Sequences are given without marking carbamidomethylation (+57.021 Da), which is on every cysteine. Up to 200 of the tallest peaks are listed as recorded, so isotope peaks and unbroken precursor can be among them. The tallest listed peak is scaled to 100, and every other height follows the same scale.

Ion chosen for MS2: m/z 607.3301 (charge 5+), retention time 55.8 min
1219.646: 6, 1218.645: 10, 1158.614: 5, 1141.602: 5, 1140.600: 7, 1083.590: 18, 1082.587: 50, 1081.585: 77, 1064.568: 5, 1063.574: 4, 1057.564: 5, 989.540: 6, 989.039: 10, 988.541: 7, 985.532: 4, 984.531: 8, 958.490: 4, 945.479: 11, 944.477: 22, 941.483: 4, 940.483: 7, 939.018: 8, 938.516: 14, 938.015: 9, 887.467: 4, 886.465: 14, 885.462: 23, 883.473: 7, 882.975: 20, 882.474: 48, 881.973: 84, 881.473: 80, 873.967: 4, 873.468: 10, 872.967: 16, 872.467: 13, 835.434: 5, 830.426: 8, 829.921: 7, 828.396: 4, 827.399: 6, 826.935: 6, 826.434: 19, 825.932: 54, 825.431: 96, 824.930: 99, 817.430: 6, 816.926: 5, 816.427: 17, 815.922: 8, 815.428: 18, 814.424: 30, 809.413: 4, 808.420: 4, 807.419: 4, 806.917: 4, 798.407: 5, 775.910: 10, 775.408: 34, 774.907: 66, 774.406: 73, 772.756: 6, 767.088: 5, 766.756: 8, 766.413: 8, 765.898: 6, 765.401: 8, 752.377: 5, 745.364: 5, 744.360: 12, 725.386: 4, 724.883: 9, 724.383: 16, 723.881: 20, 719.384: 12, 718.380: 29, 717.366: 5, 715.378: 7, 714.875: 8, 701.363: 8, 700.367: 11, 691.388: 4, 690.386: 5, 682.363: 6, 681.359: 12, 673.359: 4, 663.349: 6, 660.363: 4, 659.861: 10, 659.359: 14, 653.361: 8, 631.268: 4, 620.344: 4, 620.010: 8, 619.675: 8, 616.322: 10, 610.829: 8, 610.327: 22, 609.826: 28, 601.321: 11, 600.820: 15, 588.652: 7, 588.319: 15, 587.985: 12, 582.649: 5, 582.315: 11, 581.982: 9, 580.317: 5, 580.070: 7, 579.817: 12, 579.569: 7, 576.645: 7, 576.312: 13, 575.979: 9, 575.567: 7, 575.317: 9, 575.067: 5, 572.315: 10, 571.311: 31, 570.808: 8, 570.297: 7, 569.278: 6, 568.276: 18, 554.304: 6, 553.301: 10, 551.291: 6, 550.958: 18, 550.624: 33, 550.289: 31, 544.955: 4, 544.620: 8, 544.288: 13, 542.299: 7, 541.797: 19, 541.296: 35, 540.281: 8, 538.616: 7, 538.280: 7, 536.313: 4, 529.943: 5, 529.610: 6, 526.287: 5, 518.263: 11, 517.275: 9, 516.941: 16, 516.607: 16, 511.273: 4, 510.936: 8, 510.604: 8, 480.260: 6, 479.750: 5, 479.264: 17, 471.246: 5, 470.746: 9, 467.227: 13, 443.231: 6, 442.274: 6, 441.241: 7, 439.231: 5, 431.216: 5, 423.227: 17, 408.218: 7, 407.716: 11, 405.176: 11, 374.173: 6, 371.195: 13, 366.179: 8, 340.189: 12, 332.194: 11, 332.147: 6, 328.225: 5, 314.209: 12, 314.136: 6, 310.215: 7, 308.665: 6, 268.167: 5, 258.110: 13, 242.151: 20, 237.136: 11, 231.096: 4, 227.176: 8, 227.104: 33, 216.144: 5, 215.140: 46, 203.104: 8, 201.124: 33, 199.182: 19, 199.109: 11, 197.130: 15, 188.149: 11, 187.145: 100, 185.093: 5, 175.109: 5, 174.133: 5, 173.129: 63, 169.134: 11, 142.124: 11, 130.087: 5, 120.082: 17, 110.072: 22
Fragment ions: 332.194: y3 | 479.264: y4 | 616.322: y5 | 308.665: y5++ | 717.366: y6 | 814.424: y7 | 407.716: y7++ | 885.462: y8 | 443.231: y8++ | 984.531: y9 | 1081.585: y10 | 541.296: y10++ | 1218.645: y11 | 609.826: y11++ | 659.359: y12++ | 723.881: y13++ | 774.406: y14++ | 516.607: y14+++ | 824.930: y15++ | 550.289: y15+++ | 881.473: y16++ | 587.985: y16+++ | 938.015: y17++ | 988.541: y18++ | 201.124: b2 | 314.209: b3 | 571.311: b5 | 718.380: b6 | 944.477: b8 | 1057.564: b9 | 1158.614: b10 | 130.087: y1-NH3 | 1063.574: y10-H2O | 600.820: y11-H2O++ | 714.875: y13-H2O++ | 765.401: y14-H2O++ | 872.467: y16-H2O++ | 872.967: y16-NH3++ | 553.301: b5-H2O | 700.367: b6-H2O | 798.407: b7-NH3 | 1140.600: b10-H2O | 173.129: a2 | 690.386: a6 | 169.134: internal-PV-CO | 175.109: internal-TT-CO | 185.093: internal-TT-H2O | 187.145: internal-IT-CO | 197.130: internal-PV | 199.109: internal-PT | 199.182: internal-II-CO | 203.104: internal-TT | 215.140: internal-IT | 227.104: internal-PE | 227.176: internal-II | 237.136: internal-VH | 242.151: internal-IQ | 258.110: internal-QE | 268.167: internal-PVA | 310.215: internal-ITI-H2O | 314.136: internal-TTE-H2O | 328.225: internal-ITI | 332.147: internal-TTE | 340.189: internal-PEI | 366.179: internal-EVH | 371.195: internal-IQE | 374.173: internal-EFP | 405.176: internal-QEF | 431.216: internal-TTEV | 467.227: internal-TEVH | 518.263: internal-IQEF | 110.072: imm H | 120.082: imm F | 174.133: a2 iso1 | 188.149: internal-IT-CO iso1 | 216.144: internal-IT iso1 | 408.218: y7++ iso1 | 516.941: y14+++ iso1 | 517.275: y14+++ iso2 | 541.797: y10++ iso1 | 542.299: y10++ iso2 | 550.624: y15+++ iso1 | 550.958: y15+++ iso2 | 551.291: y15+++ iso3 | 554.304: b5-H2O iso1 | 572.315: b5 iso1 | 588.319: y16+++ iso1 | 588.652: y16+++ iso2 | 601.321: y11-H2O++ iso1 | 610.327: y11++ iso1 | 610.829: y11++ iso2 | 659.861: y12++ iso1 | 660.363: y12++ iso2 | 691.388: a6 iso1 | 715.378: y13-H2O++ iso1 | 719.384: b6 iso1 | 724.383: y13++ iso1 | 724.883: y13++ iso2 | 725.386: y13++ iso3 | 765.898: y14-H2O++ iso1 | 774.907: y14++ iso1 | 775.408: y14++ iso2 | 775.910: y14++ iso3 | 815.428: y7 iso1 | 816.427: y7 iso2 | 817.430: y7 iso3 | 825.431: y15++ iso1 | 825.932: y15++ iso2 | 826.434: y15++ iso3 | 873.468: y16-NH3++ iso1 | 873.967: y16-NH3++ iso2 | 881.973: y16++ iso1 | 882.474: y16++ iso2 | 882.975: y16++ iso3 | 886.465: y8 iso1 | 887.467: y8 iso2 | 938.516: y17++ iso1 | 939.018: y17++ iso2 | 945.479: b8 iso1 | 985.532: y9 iso1 | 989.039: y18++ iso1 | 989.540: y18++ iso2 | 1064.568: y10-H2O iso1 | 1082.587: y10 iso1 | 1083.590: y10 iso2 | 1141.602: b10-H2O iso1 | 1219.646: y11 iso1
Peptide candidates:
- SIIQEFPEITILTTEVHPVAPTHFGQK (secure)
Elemental formula: C140H218N34O41 | Calculated monoisotopic mass: 3031.6019 Da | Mass error: +4.0 ppm | Intensity explained: 82% | From protein: Uracil phosphoribosyltransferase homolog (UPRT, Q96BW1) | Precursor neutral mass: 3031.614 Da | Residues the ladder does not order: S1-I2, Q4-E5, P7-E8, G25-K27

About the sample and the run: The sample derives from Homo sapiens. Protease: trypsin. Fragmented using HCD.